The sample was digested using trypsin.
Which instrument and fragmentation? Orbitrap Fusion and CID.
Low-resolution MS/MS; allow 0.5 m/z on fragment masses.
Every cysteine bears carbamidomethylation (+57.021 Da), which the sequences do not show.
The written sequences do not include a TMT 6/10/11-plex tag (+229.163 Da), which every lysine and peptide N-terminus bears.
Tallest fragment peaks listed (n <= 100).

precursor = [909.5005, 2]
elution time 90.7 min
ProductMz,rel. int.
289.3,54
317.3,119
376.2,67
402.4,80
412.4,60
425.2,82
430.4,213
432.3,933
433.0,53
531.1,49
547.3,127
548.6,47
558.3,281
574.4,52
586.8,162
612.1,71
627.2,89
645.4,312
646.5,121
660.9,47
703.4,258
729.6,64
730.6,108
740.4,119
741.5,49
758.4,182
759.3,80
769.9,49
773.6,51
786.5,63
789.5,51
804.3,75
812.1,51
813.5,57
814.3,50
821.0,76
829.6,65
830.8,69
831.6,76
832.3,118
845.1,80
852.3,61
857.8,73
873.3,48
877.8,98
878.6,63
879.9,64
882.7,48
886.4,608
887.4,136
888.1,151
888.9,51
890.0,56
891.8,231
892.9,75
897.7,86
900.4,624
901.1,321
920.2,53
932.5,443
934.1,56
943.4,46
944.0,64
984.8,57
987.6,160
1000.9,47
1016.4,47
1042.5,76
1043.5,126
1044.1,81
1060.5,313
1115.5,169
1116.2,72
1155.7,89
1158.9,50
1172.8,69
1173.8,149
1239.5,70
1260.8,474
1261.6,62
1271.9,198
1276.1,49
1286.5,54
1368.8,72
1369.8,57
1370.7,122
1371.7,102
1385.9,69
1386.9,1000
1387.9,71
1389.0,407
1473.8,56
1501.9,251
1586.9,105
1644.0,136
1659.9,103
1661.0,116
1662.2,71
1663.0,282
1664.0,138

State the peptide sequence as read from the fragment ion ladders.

The 2+ precursor at m/z 909.5005 corresponds to a neutral mass of 1816.986 Da.

The y-ion series, read from the C-terminus, with a start of 19.018 (water plus a proton):
y(n) 432.3: +413.3 = a stretch that the mass alone does not identify
y(n) 547.3: +115.0 = D
y(n) 703.4: +156.1 = perhaps R, or G + V (order unknown)
y(n) 831.6: +128.2 = Q
y(n) 932.5: +100.9 = T
y(n) 1060.5: +128.0 = Q
y(n) 1173.8: +113.3 = L/I
y(n) 1260.8: +87.0 = S
y(n) 1389.0: +128.2 = Q
y(n) 1501.9: +112.9 = L/I
Subtract the last y ion from the whole peptide (MH+): 316.1 = S with the terminal +229.16

With a proton (1.007) as the starting point, the b ladder from the N-terminus reads:
b1 317.3: +316.3 = S with the terminal +229.16
b2 430.4: +113.1 = L/I
b3 558.3: +127.9 = Q
b4 645.4: +87.1 = S
b5 758.4: +113.0 = L/I
b6 886.4: +128.0 = Q
b7 987.6: +101.2 = T
b8 1115.5: +127.9 = Q
b9 1172.8: +57.3 = G
b10 1271.9: +99.1 = V
b11 1386.9: +115.0 = D
b12 1473.8: +86.9 = S
b13 1586.9: +113.1 = L/I
b14 1644.0: +57.1 = G
Last b -> MH+ - H2O (whole peptide): 156.0 = R

This spectrum was matched to SIQSLQTQGVDSIGR, which has a computed mass of 1816.985 Da. The steps do not tell L from I, so the letters chosen there are not shown by the ladders.

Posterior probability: 99%
Ion assignments:
| m/z | ion |
|---|---|
| 289.3 | a1 |
| 317.3 | b1 |
| 402.4 | a2 |
| 412.4 | b2-H2O |
| 430.4 | b2 |
| 432.3 | y4 |
| 547.3 | y5 |
| 558.3 | b3 |
| 645.4 | b4 |
| 703.4 | y7 |
| 730.6 | a5 |
| 740.4 | b5-H2O |
| 758.4 | b5 |
| 759.3 | b5 isotope |
| 813.5 | y8-H2O |
| 831.6 | y8 |
| 886.4 | b6 |
| 887.4 | b6 isotope |
| 900.4 | prec-H2O++ |
| 932.5 | y9 |
| 987.6 | b7 |
| 1042.5 | y10-H2O |
| 1043.5 | y10-NH3 |
| 1060.5 | y10 |
| 1115.5 | b8 |
| 1155.7 | b9-NH3 or y11-H2O |
| 1172.8 | b9 |
| 1173.8 | y11 |
| 1260.8 | y12 |
| 1261.6 | y12 isotope |
| 1271.9 | b10 |
| 1368.8 | b11-H2O |
| 1370.7 | y13-H2O |
| 1371.7 | y13-H2O isotope |
| 1386.9 | b11 |
| 1387.9 | b11 isotope |
| 1389.0 | y13 |
| 1473.8 | b12 |
| 1501.9 | y14 |
| 1586.9 | b13 |
| 1644.0 | b14 |